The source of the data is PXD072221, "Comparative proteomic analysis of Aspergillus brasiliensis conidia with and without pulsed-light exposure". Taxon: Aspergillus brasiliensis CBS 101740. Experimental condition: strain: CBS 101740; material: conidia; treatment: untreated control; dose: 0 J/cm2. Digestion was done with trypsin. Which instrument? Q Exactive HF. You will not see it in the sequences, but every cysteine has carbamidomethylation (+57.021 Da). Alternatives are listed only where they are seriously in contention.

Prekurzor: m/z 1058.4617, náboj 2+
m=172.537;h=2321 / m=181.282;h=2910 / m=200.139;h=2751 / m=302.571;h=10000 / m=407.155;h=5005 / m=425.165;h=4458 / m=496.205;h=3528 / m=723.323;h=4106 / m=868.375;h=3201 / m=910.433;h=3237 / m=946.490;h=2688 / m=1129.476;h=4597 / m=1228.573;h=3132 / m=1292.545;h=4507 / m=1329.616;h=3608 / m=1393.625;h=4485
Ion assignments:
mz,ion
868.375,y8
1129.476,y10 +NF
1292.545,y11 +Y
1393.625,y12 +T
425.165,b4
496.205,b5 +A
723.323,b7 +NL
407.155,b4-H2O
First choice: [-17.0265]-QPDTANLTYNFDM[+15.9949]VSTSGR
How sure: highly likely
Lower-ranked matches: none close
Calculated monoisotopic mass: 2114.9215 Da
Mass error: -6.0 ppm
Measured neutral mass: 2114.909 Da
Residues whose order the peaks leave open: Q1-T4, N6-L7, N10-F11, D12-R19